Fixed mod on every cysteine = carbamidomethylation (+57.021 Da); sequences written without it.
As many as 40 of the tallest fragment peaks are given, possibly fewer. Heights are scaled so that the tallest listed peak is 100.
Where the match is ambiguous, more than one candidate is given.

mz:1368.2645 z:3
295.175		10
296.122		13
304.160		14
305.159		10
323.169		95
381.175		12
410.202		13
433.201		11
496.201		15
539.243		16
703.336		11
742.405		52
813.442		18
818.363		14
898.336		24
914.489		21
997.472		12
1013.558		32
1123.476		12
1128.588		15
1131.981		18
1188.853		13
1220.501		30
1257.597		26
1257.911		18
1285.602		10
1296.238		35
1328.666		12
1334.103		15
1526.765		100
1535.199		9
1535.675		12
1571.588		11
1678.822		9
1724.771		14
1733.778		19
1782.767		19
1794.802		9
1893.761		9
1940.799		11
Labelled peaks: 304.160 [y2+] | 433.201 [y3+] | 742.405 [y6+] | 813.442 [y7+] | 914.489 [y8+] | 1013.558 [y9+] | 1128.588 [y10+] | 1328.666 [y12+] | 1526.765 [y14+] | 1794.802 [y16+] | 997.472 [y18++] | 1334.103 [y25++] | 1782.767 [y34++] | 1296.238 [y37+++] | 539.243 [b5+] | 1733.778 [y34-H3PO4++] | 296.122 [b3-H2O+] | 323.169 [int. PPQ] | 381.175 [int. PPAD] | 410.202 [int. SPPQ] | 496.201 [int. PPADD]
Rank 1: ESPPQPPADDGSEEPGSETSDAKST(ph)PTAEDVTAPLVEER [0.55]; else ESPPQPPADDGSEEPGSETSDAKS(ph)TPTAEDVTAPLVEER [0.30]
The peaks do not settle the modification site.

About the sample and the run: Species in the dataset: Macaca mulatta and Rattus norvegicus. Digestion of the proteins employed trypsin. Mass spectrometer: Q Exactive.